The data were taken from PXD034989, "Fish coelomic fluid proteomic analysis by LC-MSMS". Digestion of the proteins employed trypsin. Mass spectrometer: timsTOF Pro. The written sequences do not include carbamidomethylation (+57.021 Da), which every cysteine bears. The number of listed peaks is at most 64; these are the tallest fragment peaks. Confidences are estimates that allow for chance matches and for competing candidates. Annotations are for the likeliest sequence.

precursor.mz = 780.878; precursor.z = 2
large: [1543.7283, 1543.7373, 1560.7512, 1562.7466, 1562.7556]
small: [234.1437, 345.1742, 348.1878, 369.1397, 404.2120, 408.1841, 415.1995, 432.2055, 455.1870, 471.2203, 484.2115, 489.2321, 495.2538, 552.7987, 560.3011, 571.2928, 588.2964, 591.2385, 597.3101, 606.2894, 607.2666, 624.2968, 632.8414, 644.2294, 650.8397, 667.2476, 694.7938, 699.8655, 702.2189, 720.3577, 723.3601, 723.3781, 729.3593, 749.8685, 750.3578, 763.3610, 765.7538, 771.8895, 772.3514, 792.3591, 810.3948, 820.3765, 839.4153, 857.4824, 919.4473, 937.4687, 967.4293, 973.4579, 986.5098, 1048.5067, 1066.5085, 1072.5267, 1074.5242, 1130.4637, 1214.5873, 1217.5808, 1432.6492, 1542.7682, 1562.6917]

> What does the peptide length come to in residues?
14 residues long.

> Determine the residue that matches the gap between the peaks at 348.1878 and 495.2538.
Difference 147.0660, in line with phenylalanine (F) (residue mass 147.0684).

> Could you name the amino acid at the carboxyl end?
It is lysine (K).

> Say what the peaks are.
{"y2": 234.1437, "b3": 345.1742, "y3": 348.1878, "a4": 404.2120, "b4": 432.2055, "b5-18": 471.2203, "b5": 489.2321, "y4": 495.2538, "a6": 560.3011, "b6": 588.2964, "y5-18": 606.2894, "y5-17": 607.2666, "y5": 624.2968, "y6": 723.3601, "y7": 810.3948, "b8-18": 820.3765, "b9-18": 919.4473, "b9": 937.4687, "y8": 973.4579, "b10": 1066.5085, "y9": 1072.5267, "y13": 1432.6492, "parent": 1560.7512}

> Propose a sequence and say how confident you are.
KTDSGVYSVEFNSK, probability 0.99

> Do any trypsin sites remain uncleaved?
Yes, 1; the enzyme did not cut after K1.

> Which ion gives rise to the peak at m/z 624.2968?
m/z 624.2968: y5, the last 5 residues (EFNSK), charge 1+.

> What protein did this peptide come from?
Ig-like domain-containing protein (A0A8C7V739, Oncorhynchus mykiss), residues 79 to 92; number of other genes with the same peptide: 42.

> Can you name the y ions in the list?
y2, y3, y4, y5, y6, y7, y8, y9 and y13.